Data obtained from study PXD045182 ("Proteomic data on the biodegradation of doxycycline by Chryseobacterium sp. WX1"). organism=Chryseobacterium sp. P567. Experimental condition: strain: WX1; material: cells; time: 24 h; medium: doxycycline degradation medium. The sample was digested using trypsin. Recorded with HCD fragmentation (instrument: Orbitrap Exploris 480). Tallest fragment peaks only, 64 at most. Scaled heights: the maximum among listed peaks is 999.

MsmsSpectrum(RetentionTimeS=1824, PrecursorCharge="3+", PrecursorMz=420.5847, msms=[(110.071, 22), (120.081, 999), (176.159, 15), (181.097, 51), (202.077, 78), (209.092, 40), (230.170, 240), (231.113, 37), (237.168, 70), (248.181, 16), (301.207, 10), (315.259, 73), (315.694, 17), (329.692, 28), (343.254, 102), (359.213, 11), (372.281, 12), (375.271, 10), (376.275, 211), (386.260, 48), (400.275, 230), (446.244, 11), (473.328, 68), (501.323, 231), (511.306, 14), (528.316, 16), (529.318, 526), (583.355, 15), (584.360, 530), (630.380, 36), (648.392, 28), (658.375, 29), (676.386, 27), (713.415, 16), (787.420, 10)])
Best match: (+229.16)-IGEFE(-18.01)PK(+229.16)
Certainty: 0.85
Other contenders: none
Modified residues: a TMT 6/10/11-plex tag on the N-terminus, dehydration on E5 and a TMT 6/10/11-plex tag on K7
Matched intensity: 90%
Cleavages seen: 6 of 6
Annotation:
ion	m/z
imm. F	120.081
int E(-18.01)P-CO	181.097
int E(-18.01)P	209.092
tag ion	230.170
y(2)^2+	237.168
a(1)	315.259
b(1)	343.254
a(2)	372.281
y(1)	376.275
b(2)	400.275
y(2)	473.328
a(3)	501.323
b(3)-H2O	511.306
b(3)	529.318
y(3)	584.360
a(4)	648.392
b(4)-H2O	658.375
b(4)	676.386
y(4)-H2O	713.415
b(5)	787.420